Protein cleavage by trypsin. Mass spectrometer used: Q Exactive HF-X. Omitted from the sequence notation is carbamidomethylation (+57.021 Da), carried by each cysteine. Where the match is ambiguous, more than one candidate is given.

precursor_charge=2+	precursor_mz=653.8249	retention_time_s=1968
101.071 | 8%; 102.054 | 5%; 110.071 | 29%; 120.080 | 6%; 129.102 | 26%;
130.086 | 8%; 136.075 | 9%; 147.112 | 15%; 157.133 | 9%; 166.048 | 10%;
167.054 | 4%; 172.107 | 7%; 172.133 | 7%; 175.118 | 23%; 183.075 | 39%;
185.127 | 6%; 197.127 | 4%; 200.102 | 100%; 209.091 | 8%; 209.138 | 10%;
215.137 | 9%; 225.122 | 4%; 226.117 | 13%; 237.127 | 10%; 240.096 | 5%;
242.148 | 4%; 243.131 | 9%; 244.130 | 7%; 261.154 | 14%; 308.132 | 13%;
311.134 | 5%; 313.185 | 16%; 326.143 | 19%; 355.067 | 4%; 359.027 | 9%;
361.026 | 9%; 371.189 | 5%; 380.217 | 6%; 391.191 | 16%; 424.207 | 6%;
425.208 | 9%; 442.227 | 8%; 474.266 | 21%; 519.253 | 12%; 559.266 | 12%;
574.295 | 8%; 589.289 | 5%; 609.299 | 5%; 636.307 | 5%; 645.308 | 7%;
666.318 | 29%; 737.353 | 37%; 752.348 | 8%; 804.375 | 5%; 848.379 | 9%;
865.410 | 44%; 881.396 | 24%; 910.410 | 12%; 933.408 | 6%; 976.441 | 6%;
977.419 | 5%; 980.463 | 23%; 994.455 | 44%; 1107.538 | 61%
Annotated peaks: y1 +R 175.118, y3 +SE 391.191, y4 +Q 519.253, y5 +F 666.318, y6 +A 737.353, y7 +Q 865.410, y8 +E 994.455, y9 +L 1107.538, b2 +AQ 200.102, b3 +L 313.185, b4 +E 442.227, y7-NH3 848.379, y7-H2O²⁺ 424.207, y8-H2O 976.441, y8-NH3 977.419, y10-H2O²⁺ 609.299, b2-NH3 183.075, a2 172.107, precursor-NH3²⁺ 645.308, int. LE-CO 215.137, int. LE-H2O 225.122, int. QL 242.148, int. LE 243.131, int. QLE 371.189, Q immonium 101.071, E immonium 102.054, F immonium 120.080
Likeliest peptide: AQLEQAFQSER - 99%
Modified residues: none | Bonds covered: 8 of 10 | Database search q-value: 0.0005 | Observed mass: 1305.635 Da